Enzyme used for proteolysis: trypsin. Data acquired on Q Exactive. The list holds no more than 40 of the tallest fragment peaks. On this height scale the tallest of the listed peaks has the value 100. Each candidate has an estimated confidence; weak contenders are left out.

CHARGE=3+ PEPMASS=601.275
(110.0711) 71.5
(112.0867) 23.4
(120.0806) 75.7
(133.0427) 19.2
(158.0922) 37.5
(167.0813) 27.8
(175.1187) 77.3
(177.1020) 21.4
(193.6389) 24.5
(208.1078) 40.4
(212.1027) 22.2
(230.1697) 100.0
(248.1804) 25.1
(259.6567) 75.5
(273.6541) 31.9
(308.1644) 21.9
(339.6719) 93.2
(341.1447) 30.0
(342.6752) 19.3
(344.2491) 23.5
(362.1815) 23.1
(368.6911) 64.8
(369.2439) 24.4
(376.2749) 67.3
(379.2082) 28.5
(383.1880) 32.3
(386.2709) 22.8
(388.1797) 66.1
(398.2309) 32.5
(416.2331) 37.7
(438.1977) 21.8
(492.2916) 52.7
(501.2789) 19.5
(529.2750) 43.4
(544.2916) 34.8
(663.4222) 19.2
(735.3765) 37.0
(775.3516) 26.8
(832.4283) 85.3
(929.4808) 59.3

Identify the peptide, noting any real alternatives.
{"(+229.16)-RC(+57.02)C(+57.02)S(+79.97)PPNELGFR": 0.99}

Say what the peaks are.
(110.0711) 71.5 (none)
(112.0867) 23.4 (imm R-NH3)
(120.0806) 75.7 (imm F)
(133.0427) 19.2 (imm C(cam))
(158.0922) 37.5 (y1-NH3)
(167.0813) 27.8 (none)
(175.1187) 77.3 (y1)
(177.1020) 21.4 (none)
(193.6389) 24.5 (b1²⁺)
(208.1078) 40.4 (none)
(212.1027) 22.2 (internal-PN)
(230.1697) 100.0 (tag ion)
(248.1804) 25.1 (none)
(259.6567) 75.5 (none)
(273.6541) 31.9 (b2²⁺)
(308.1644) 21.9 (none)
(339.6719) 93.2 (none)
(341.1447) 30.0 (internal-PNE)
(342.6752) 19.3 (none)
(344.2491) 23.5 (none)
(362.1815) 23.1 (y3-NH3)
(368.6911) 64.8 (none)
(369.2439) 24.4 (none)
(376.2749) 67.3 (none)
(379.2082) 28.5 (y3)
(383.1880) 32.3 (none)
(386.2709) 22.8 (b1)
(388.1797) 66.1 (b4-H3PO4²⁺)
(398.2309) 32.5 (none)
(416.2331) 37.7 (none)
(438.1977) 21.8 (internal-PPNE)
(492.2916) 52.7 (y4)
(501.2789) 19.5 (none)
(529.2750) 43.4 (b2-NH3)
(544.2916) 34.8 (none)
(663.4222) 19.2 (none)
(735.3765) 37.0 (y6)
(775.3516) 26.8 (b4-H3PO4)
(832.4283) 85.3 (y7)
(929.4808) 59.3 (y8)

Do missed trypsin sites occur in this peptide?
1: after R1.